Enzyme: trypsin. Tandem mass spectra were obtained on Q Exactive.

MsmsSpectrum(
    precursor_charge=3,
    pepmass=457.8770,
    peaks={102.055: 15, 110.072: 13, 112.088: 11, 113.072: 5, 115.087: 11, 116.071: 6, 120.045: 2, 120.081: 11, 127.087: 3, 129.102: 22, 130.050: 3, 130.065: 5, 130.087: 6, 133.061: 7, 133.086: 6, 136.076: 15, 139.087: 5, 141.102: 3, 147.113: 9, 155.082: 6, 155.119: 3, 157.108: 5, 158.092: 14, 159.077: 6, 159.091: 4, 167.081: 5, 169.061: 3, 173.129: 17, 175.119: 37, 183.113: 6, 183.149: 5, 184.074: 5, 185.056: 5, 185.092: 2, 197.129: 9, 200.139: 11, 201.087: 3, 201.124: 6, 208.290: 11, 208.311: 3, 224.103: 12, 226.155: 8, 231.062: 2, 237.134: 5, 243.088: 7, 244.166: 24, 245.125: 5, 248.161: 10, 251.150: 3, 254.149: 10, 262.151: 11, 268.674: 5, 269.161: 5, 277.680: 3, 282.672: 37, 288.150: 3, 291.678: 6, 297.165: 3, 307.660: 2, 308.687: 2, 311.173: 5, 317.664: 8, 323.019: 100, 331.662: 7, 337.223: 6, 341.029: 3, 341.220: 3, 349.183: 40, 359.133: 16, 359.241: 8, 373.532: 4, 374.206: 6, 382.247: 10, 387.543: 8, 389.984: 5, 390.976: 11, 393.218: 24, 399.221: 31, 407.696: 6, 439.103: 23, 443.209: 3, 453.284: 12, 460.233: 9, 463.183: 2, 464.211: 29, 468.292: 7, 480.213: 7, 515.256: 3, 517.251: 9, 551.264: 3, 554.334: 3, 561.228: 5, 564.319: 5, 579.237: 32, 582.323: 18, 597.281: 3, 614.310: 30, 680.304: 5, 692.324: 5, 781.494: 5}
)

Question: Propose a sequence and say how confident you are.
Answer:
1. KAS(+79.97)LAELDDSSR | very high, 99%

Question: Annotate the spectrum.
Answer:
175.119	y1
262.151	y2
349.183	y3
464.211	y4
579.237	y5
692.324	y6
200.139	b2
184.074	b3^2+
551.264	b5
680.304	b6
157.108	y1-18
158.092	y1-17
245.125	y2-17
561.228	y5-18
183.113	b2-17
269.161	b3-98
382.247	b4-98
453.284	b5-98
582.323	b6-98
102.055	E immonium
112.088	R-17 immonium